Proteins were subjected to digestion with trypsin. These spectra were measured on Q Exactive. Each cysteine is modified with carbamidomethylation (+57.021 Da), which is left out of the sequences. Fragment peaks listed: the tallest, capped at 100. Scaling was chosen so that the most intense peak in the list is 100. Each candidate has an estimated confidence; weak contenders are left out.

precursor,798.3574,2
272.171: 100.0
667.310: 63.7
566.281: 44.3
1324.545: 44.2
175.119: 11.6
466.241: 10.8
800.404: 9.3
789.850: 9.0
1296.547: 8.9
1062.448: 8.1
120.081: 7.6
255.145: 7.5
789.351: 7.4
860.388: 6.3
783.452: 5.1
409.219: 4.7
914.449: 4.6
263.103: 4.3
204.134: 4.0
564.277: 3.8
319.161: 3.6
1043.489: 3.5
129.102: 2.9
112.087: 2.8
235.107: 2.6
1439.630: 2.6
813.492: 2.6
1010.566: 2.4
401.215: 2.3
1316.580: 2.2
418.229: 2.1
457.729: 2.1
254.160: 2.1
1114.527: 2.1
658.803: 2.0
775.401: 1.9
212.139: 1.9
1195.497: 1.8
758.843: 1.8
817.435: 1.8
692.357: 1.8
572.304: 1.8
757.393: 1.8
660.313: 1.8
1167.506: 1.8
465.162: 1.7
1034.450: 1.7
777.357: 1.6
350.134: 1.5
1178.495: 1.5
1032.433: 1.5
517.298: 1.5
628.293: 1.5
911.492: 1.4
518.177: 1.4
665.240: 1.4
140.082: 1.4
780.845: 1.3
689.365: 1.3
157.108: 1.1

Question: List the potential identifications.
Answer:
  FDSDAENPRYEPR [confident]

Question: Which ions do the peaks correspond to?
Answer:
m/z 112.087: Imm-R-NH3
m/z 120.081: Imm-F
m/z 157.108: y1-H2O
m/z 175.119: y1
m/z 235.107: a2
m/z 254.160: y2-H2O
m/z 255.145: y2-NH3
m/z 263.103: b2
m/z 272.171: y2
m/z 350.134: b3
m/z 401.215: y3
m/z 409.219: y6^2
m/z 457.729: y7-NH3^2
m/z 465.162: b4
m/z 466.241: y7^2
m/z 564.277: y4
m/z 566.281: y9^2
m/z 658.803: y11-NH3^2
m/z 665.240: b6
m/z 667.310: y11^2
m/z 789.351: precursor-H2O^2
m/z 789.850: precursor-NH3^2
m/z 800.404: y6-NH3
m/z 817.435: y6
m/z 914.449: y7-NH3
m/z 1032.433: b9
m/z 1043.489: y8-NH3
m/z 1114.527: y9-NH3
m/z 1167.506: a10
m/z 1195.497: b10
m/z 1296.547: a11
m/z 1316.580: y11-NH3
m/z 1324.545: b11